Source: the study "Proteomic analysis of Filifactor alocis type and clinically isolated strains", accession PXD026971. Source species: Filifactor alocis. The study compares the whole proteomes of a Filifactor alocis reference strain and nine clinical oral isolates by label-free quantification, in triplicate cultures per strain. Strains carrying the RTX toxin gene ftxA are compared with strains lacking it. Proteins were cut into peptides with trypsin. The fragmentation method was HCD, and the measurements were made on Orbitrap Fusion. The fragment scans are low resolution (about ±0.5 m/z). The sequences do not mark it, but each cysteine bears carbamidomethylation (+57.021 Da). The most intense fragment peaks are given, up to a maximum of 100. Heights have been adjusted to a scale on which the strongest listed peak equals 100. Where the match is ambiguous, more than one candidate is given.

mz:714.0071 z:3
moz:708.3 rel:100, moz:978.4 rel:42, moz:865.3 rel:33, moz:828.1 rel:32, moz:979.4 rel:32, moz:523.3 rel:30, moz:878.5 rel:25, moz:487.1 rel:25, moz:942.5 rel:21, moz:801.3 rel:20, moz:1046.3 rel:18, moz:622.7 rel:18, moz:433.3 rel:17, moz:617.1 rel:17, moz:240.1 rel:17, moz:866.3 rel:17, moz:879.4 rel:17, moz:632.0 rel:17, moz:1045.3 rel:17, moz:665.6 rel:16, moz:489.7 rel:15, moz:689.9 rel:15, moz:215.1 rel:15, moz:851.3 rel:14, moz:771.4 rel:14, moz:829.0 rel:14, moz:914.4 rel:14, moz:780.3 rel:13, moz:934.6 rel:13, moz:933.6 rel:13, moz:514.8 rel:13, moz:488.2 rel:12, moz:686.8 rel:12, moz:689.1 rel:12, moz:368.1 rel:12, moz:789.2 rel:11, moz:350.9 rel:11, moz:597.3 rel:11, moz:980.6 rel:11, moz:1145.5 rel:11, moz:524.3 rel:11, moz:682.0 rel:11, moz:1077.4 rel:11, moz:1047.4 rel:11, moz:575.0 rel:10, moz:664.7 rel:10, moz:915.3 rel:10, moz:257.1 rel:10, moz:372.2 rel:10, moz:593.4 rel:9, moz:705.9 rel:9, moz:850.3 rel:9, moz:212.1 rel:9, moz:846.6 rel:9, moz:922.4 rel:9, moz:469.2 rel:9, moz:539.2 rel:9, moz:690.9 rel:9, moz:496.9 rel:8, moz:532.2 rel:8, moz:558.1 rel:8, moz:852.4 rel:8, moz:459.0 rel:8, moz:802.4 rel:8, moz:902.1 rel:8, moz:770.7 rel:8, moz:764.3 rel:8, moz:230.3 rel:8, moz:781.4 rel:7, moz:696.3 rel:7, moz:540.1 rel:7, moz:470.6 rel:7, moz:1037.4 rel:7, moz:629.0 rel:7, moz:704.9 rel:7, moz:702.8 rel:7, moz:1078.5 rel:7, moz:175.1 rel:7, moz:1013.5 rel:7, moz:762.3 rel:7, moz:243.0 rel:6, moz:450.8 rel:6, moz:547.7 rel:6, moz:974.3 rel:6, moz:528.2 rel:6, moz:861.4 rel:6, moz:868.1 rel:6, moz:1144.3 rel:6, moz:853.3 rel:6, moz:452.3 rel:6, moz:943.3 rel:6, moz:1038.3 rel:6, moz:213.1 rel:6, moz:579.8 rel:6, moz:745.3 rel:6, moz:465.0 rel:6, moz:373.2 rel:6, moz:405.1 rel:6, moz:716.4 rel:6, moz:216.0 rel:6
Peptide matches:
  QQQTNYDNAVITM[Oxidation]NEAKR (99%)
Chemical formula: C87H142N28O33S; Explained intensity: 40%; Bond coverage: 12 of 17; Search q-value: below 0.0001; Protein's organism: Filifactor alocis; Neutral mass: 2138.999 Da
Peak identities:
175.1 → y1
257.1 → b2
368.1 → b3-NH3
433.3 → y7²⁺
489.7 → y8²⁺
523.3 → b9-H2O²⁺
532.2 → b9²⁺
539.2 → y9²⁺
575.0 → y10²⁺
617.1 → y5
632.0 → y11²⁺
689.1 → y12²⁺ or b12²⁺
708.3 → prec-H2O³⁺
745.3 → b6-H2O
764.3 → y6
770.7 → y13²⁺
828.1 → y14²⁺
865.3 → y7
866.3 → y7 iso1
878.5 → y15²⁺
942.5 → y16²⁺
978.4 → y8
979.4 → y8 iso1
1077.4 → y9
1078.5 → y9 iso1